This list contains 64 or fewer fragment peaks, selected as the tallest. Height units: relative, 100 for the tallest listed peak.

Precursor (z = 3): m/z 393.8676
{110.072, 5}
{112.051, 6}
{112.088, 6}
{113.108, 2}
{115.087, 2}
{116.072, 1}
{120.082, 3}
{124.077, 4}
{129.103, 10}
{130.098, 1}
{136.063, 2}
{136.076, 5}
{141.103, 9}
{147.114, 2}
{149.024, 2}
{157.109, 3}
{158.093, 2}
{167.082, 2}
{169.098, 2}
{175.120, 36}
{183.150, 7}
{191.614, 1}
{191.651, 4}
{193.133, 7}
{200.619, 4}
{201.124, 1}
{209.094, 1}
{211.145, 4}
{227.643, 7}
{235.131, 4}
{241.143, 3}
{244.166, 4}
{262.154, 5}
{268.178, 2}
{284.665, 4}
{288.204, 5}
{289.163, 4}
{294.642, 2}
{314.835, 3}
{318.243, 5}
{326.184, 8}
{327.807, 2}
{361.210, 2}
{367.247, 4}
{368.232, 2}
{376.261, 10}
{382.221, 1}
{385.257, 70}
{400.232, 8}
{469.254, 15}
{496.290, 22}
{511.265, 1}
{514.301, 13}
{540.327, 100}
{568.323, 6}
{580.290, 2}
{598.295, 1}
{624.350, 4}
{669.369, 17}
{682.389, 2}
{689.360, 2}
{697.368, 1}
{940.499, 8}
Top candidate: RKDS[+79.9663]VEPIR
Confidence in the match: 99%
Formula: C46H83N16O18P | Calculated monoisotopic mass: 1178.5809 Da | Intensity explained: 48% | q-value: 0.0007 | Observed mass: 1178.581 Da | Residues the ladder does not order: R1-D3, S4-V5
Ions assigned:
y3 385.26
y1 175.12
y4-H2O 496.29
b4-H3PO4 469.25
y4 514.30
b3 400.23
y3++ 193.13
internal PI-CO 183.15
immonium R-NH3 112.09
b5-H3PO4 568.32
y2 288.20
b5-H3PO4++ 284.67
b4-H3PO4++ 235.13
internal PI 211.15
b3++ 200.62
y3-H2O 367.25
y1-H2O 157.11
y3-NH3 368.23
prec-H3PO4+++ 361.21
b2-NH3 268.18
y1-NH3 158.09
y6-H3PO4 682.39
b3-H2O++ 191.61
b3-H2O 382.22
b6-H3PO4 697.37
b3++ isotope 201.12

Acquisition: Sample organism: Exaiptasia diaphana. Phosphoproteomics of the sea anemone Aiptasia comparing aposymbiotic (symbiont-free) and symbiotic anemones. The sample: material: whole anemones; extract: TiO2 phosphopeptide enrichment after high pH fractionation. Proteolysis: trypsin. Processing: isotope clusters collapsed and converted to charge 1; other peaks left as measured.